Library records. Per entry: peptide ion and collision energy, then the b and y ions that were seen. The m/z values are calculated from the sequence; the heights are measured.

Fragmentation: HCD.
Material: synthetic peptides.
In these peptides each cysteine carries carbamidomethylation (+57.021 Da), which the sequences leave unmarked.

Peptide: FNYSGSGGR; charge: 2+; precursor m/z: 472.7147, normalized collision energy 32
> 175.119 | 52 y1
> 232.140 | 15 y2
> 260.627 | 4 y6++
> 262.119 | 681 b2
> 289.162 | 66 y3
> 342.159 | 10 y7++
> 376.194 | 100 y4
> 425.182 | 39 b3
> 433.215 | 738 y5
> 512.214 | 5 b4
> 520.247 | 977 y6
> 683.311 | 1000 y7
> 797.354 | 239 y8

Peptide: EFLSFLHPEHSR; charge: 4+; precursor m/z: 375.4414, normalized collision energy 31
> 175.119 | 119 y1
> 200.109 | 20 y3++
> 262.151 | 49 y2
> 292.488 | 19 y7+++
> 313.156 | 169 y5++
> 341.510 | 38 y8+++
> 370.521 | 31 y9+++
> 381.686 | 316 y6++
> 399.210 | 113 y3
> 438.228 | 150 y7++
> 486.253 | 21 b8++
> 511.762 | 89 y8++
> 528.253 | 49 y4
> 555.278 | 233 y9++
> 625.305 | 1000 y5
> 762.364 | 94 y6
> 875.448 | 22 y7

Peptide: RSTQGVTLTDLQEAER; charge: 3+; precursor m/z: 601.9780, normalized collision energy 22
> 175.119 | 111 y1
> 265.638 | 26 b5++
> 304.162 | 161 y2
> 315.172 | 97 b6++
> 316.654 | 96 y5++
> 365.696 | 431 b7++
> 373.196 | 137 y6++
> 375.199 | 221 y3
> 422.238 | 206 b8++
> 430.709 | 41 y7++
> 472.762 | 552 b9++
> 481.233 | 364 y8++
> 504.241 | 627 y4
> 530.268 | 647 b5
> 530.275 | 647 b10++
> 537.775 | 246 y9++
> 586.817 | 284 b11++
> 588.299 | 206 y10++
> 629.337 | 619 b6
> 632.300 | 946 y5
> 650.846 | 108 b12++
> 715.368 | 151 b13++
> 730.373 | 592 y13++
> 730.384 | 592 b7
> 745.384 | 454 y6
> 750.886 | 88 b14++
> 843.468 | 531 b8
> 860.411 | 880 y7
> 944.516 | 169 b9
> 961.458 | 1000 y8
> 1059.543 | 356 b10
> 1074.543 | 135 y9
> 1172.627 | 85 b11
> 1175.590 | 234 y10

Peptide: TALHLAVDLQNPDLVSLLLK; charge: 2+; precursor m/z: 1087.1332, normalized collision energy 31
> 147.113 | 277 y1
> 173.092 | 81 b2
> 260.197 | 483 y2
> 286.176 | 55 b3
> 373.281 | 266 y3
> 423.235 | 1000 b4
> 486.365 | 79 y4
> 536.319 | 1000 b5
> 573.397 | 434 y5
> 588.822 | 73 b11++
> 607.356 | 828 b6
> 672.465 | 128 y6
> 694.862 | 254 b13++
> 706.425 | 488 b7
> 751.404 | 243 b14++
> 785.549 | 157 y7
> 821.452 | 428 b8
> 934.536 | 254 b9
> 944.549 | 195 y17++
> 997.629 | 435 y9
> 1062.594 | 287 b10
> 1111.672 | 271 y10
> 1176.637 | 439 b11
> 1352.815 | 236 y12
> 1388.717 | 329 b13
> 1467.842 | 379 y13
> 1566.910 | 296 y14
> 1600.869 | 89 b15
> 1637.947 | 490 y15
> 1751.031 | 182 y16

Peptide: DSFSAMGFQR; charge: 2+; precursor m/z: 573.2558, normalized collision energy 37
> 175.119 | 279 y1
> 203.066 | 163 b2
> 303.178 | 64 y2
> 319.658 | 12 y5++
> 350.135 | 38 b3
> 437.167 | 33 b4
> 450.246 | 71 y3
> 507.267 | 588 y4
> 638.308 | 630 y5
> 709.345 | 613 y6
> 796.377 | 1000 y7
> 943.445 | 150 y8

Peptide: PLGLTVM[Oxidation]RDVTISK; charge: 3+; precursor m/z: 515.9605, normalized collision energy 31
> 147.113 | 172 y1
> 211.144 | 234 b2
> 234.145 | 352 y2
> 268.166 | 89 b3
> 347.229 | 69 y3
> 381.250 | 33 b4
> 448.277 | 56 y4
> 482.297 | 9 b5
> 500.268 | 33 b9++
> 532.792 | 10 y9++
> 547.345 | 46 y5
> 549.802 | 42 b10++
> 583.316 | 97 y10++
> 600.326 | 49 b11++
> 639.858 | 59 y11++
> 662.372 | 10 y6
> 668.369 | 1000 y12++
> 700.384 | 12 b13++
> 724.911 | 516 y13++
> 965.508 | 10 y8
> 1064.577 | 9 y9
> 1199.645 | 13 b11

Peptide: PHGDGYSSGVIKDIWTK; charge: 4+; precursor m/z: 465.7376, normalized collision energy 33
> 147.113 | 612 y1
> 235.119 | 321 b2
> 248.160 | 423 y2
> 357.646 | 98 b7++
> 395.727 | 125 y6++
> 407.167 | 90 b4
> 434.240 | 227 y3
> 452.269 | 191 y7++
> 464.189 | 1000 b5
> 530.313 | 579 y9++
> 547.324 | 211 y4
> 573.830 | 587 y10++
> 617.346 | 894 y11++
> 627.252 | 398 b6
> 662.351 | 372 y5
> 790.446 | 380 y6
> 903.530 | 320 y7

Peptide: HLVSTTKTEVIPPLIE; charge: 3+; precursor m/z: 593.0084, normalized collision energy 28
> 148.060 | 614 y1
> 251.150 | 184 b2
> 261.145 | 378 y2
> 350.219 | 71 b3
> 471.281 | 40 y4
> 548.803 | 141 b10++
> 568.334 | 236 y5
> 605.346 | 722 b11++
> 653.872 | 146 b12++
> 702.398 | 592 b13++
> 758.940 | 1000 b14++
> 815.482 | 172 b15++
> 1096.600 | 41 b10
> 1209.684 | 232 b11

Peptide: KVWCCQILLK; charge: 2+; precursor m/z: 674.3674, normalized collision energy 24
> 147.113 | 354 y1
> 228.171 | 266 b2
> 260.197 | 388 y2
> 373.281 | 205 y3
> 414.250 | 103 b3
> 431.689 | 37 b6++
> 467.746 | 11 y7++
> 486.365 | 52 y4
> 488.231 | 144 b7++
> 544.773 | 100 b8++
> 560.786 | 350 y8++
> 574.281 | 50 b4
> 601.315 | 34 b9++
> 610.320 | 95 y9++
> 614.424 | 43 y5
> 734.311 | 10 b5
> 774.454 | 149 y6
> 862.370 | 125 b6
> 934.485 | 322 y7
> 975.454 | 347 b7
> 1088.538 | 456 b8
> 1120.564 | 1000 y8
> 1201.622 | 338 b9
> 1219.633 | 414 y9

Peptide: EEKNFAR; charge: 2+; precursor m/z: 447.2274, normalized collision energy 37
> 175.119 | 1000 y1
> 246.156 | 171 y2
> 393.224 | 369 y3
> 507.267 | 725 y4
> 635.362 | 213 y5

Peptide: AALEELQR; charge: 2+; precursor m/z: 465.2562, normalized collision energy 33
> 143.081 | 227 b2
> 175.119 | 166 y1
> 256.166 | 97 b3
> 273.156 | 4 y4++
> 303.178 | 100 y2
> 337.677 | 4 y5++
> 385.208 | 39 b4
> 394.219 | 57 y6++
> 416.262 | 270 y3
> 429.738 | 2 y7++
> 514.251 | 10 b5
> 545.304 | 759 y4
> 627.335 | 2 b6
> 674.347 | 1000 y5
> 787.431 | 454 y6
> 858.468 | 59 y7

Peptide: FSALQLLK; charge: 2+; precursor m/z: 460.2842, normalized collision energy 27
> 147.113 | 115 y1
> 235.108 | 336 b2
> 260.197 | 77 y2
> 306.145 | 49 b3
> 307.715 | 8 y5++
> 343.234 | 14 y6++
> 373.281 | 104 y3
> 386.750 | 13 y7++
> 419.229 | 16 b4
> 501.340 | 137 y4
> 547.287 | 16 b5
> 614.424 | 269 y5
> 660.372 | 21 b6
> 685.461 | 1000 y6
> 772.493 | 963 y7

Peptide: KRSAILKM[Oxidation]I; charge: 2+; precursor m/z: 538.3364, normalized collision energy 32
> 279.137 | 302 y2
> 285.203 | 53 b2
> 399.271 | 261 b7++
> 407.232 | 93 y3
> 472.789 | 282 b8++
> 556.357 | 139 b5
> 669.441 | 366 b6
> 797.536 | 1000 b7